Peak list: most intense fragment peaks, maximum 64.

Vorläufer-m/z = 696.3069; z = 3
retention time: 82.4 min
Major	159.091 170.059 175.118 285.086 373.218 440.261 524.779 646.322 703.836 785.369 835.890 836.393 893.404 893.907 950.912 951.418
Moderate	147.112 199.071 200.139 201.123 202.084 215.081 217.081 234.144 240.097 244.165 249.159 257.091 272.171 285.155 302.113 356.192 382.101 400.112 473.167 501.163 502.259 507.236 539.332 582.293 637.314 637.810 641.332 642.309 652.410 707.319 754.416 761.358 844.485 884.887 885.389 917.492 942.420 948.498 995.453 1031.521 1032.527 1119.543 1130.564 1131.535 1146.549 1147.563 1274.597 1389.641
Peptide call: WDDTYDQDNYLREPTR - 99%
Molecular formula: C90H127N25O33; Precursor mass error: -1.9 ppm; Share of listed intensity explained: 65%; Backbone bonds with an ion: 11 of 15; Precursor neutral mass: 2085.899 Da
Fragment annotation: y8++ (524.779); imm W (159.091); y10++ (646.322); y14++ isotope (893.907); y15++ isotope (951.418); y11++ (703.836); y14++ (893.404); y12++ (785.369); y13++ isotope (836.393); y13++ (835.890); y3 (373.218); y15++ (950.912); y1 (175.118); y6-NH3 (754.416); y9++ (582.293); y10-NH3++ (637.810); y5-NH3 (641.332); y4 (502.259); y10-H2O++ (637.314); y11-NH3 (1389.641); y14-NH3++ isotope (885.389); int DT (217.081); y14-NH3++ (884.887); y8-NH3 isotope (1032.527); y9-NH3 (1146.549); y3-NH3 (356.192); y8-NH3 (1031.521); int DT-H2O (199.071); b2 (302.113)

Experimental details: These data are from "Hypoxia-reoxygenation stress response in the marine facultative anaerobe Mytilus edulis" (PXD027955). organism=Mytilus edulis. Recorded for this sample: material: digestive gland mitochondria; extract: phosphoprotein enrichment; treatment: normoxic control. Cleaved with trypsin. The instrument was Q Exactive.